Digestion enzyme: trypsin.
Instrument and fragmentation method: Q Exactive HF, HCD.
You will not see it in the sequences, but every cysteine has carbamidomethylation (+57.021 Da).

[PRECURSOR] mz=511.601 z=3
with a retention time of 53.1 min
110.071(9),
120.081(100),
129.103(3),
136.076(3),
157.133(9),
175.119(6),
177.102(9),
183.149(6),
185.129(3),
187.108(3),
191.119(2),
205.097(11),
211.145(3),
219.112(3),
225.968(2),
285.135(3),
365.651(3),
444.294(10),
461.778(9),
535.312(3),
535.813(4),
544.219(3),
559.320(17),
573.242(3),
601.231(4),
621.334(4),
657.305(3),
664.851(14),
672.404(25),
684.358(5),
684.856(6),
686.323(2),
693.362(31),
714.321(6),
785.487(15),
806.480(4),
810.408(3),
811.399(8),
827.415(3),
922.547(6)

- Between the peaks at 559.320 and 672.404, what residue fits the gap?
  The spacing comes out at 113.084. That corresponds to leucine or isoleucine (L/I), residue mass 113.084.

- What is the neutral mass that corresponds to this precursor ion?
  1531.781 Da, found by subtracting 1.00728 from the m/z and multiplying the difference by 3.

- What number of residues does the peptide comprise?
  14 amino acid residues.

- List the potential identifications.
  FGSGDFHIIN(deam)GVLR
Probability correct: 99%
Also possible: n/a

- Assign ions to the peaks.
  175.12 -> y(1); 444.29 -> y(4); 559.32 -> y(5); 672.40 -> y(6); 785.49 -> y(7); 922.55 -> y(8); 461.78 -> y(8) 2+; 535.31 -> y(9) 2+; 621.33 -> y(11) 2+; 664.85 -> y(12) 2+; 693.36 -> y(13) 2+; 205.10 -> b(2); 684.36 -> y(13)-H2O 2+; 365.65 -> b(7)-H2O 2+; 177.10 -> a(2); 285.14 -> int(FH); 110.07 -> imm. H; 120.08 -> imm. F; 535.81 -> y(9) 2+ iso1; 684.86 -> y(13)-H2O 2+ iso1

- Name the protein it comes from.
  Exportin-2 (cse1l, A0A8D3CKI8), residues 230 to 243 (other genes whose proteins hold it: 1).

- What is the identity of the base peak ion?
  The ion imm. F accounts for m/z 120.081: the immonium ion of phenylalanine.

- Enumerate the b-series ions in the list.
  b2.

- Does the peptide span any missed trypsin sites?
  None.